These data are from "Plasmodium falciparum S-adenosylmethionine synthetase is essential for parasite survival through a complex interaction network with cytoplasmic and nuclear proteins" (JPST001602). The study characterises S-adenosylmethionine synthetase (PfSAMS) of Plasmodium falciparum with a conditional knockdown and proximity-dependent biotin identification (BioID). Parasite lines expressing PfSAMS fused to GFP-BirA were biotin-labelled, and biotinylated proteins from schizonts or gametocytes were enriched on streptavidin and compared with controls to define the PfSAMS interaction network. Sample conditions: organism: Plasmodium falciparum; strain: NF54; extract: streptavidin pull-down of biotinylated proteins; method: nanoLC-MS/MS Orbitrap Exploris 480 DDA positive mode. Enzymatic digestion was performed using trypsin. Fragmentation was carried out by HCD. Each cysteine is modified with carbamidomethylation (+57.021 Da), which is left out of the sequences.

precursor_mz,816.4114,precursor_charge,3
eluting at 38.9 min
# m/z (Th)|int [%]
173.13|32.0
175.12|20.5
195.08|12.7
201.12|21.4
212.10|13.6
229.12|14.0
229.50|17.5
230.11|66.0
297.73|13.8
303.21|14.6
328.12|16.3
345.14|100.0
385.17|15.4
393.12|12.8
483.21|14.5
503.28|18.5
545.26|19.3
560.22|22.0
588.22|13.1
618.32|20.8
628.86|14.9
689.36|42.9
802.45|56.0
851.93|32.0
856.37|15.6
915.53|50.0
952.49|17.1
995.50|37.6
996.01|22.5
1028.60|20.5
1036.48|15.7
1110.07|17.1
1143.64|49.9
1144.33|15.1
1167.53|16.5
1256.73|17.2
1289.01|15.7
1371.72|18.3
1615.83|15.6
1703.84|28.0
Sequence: TQDISSISDEDIDIILADAEKR (0.99)
Modifications: none | Formula: C102H171N27O42 | Theoretical neutral mass: 2446.2075 Da | Bonds covered: 16 of 21 | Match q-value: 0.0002 | Neutral mass: 2446.212 Da | Residues whose order the peaks leave open: T1-Q2, S6-I7, D9-D11, A19-E20
Annotated peaks: 345.14 = b3 | 230.11 = b2 | 802.45 = y7 | 915.53 = y8 | 1143.64 = y10 | 689.36 = y6 | 995.50 = y18(2+) | 851.93 = y15(2+) | 173.13 = internal-IS-CO | 201.12 = internal-IS | 618.32 = y5 | 175.12 = y1 | 1028.60 = y9 | 545.26 = b5 | 503.28 = y4 | 1256.73 = y11 | 328.12 = b3-NH3 | 1615.83 = y14 | 628.86 = y11(2+) | 303.21 = y2 | 229.12 = internal-DI | 212.10 = b2-H2O